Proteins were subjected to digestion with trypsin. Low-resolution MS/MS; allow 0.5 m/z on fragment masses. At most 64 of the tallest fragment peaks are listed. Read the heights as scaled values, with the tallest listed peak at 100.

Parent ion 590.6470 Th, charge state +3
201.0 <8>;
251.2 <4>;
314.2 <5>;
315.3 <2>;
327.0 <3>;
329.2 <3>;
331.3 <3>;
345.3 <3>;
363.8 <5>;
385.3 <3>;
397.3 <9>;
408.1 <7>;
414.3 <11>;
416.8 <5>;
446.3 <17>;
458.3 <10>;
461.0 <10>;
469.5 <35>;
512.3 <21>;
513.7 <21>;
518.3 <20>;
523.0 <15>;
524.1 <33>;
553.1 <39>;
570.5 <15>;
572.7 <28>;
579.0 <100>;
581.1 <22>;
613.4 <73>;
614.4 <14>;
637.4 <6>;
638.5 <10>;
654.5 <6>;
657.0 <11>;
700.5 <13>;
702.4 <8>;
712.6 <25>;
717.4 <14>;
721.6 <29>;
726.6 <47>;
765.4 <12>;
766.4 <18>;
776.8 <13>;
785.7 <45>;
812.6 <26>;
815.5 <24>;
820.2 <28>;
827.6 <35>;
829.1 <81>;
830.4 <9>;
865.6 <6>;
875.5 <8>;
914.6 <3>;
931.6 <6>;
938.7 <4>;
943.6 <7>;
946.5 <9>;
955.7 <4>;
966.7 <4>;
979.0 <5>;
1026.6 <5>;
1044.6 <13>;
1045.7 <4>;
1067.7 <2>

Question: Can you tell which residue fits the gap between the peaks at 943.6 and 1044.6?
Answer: The two peaks differ by 101.0; this matches threonine (T), residue mass 101.0.

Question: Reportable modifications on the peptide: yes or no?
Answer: Negative.

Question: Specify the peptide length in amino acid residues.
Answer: 15 residues in total.

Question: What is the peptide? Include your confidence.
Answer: ISKEELDQTLTDLHK
Conf.: near certain, 99%

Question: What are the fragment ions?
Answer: 329.2 is b3 | 363.8 is y6^2 | 397.3 is y3 | 414.3 is y7^2 | 458.3 is b4 | 469.5 is y8-18^2 | 512.3 is y4 | 523.0 is b9^2 | 524.1 is y13^3 | 553.1 is y14^3 | 570.5 is b10-18^2 or b5-17 | 613.4 is y5 | 614.4 is y5 13C | 657.0 is y11^2 | 700.5 is b6 | 712.6 is y12-18^2 | 721.6 is y12^2 | 726.6 is y6 | 785.7 is y13^2 | 812.6 is b14^2 | 815.5 is b7 | 827.6 is y7 | 829.1 is y14^2 | 943.6 is b8 | 955.7 is y8 | 1026.6 is b9-18 | 1044.6 is b9 | 1045.7 is b9 13C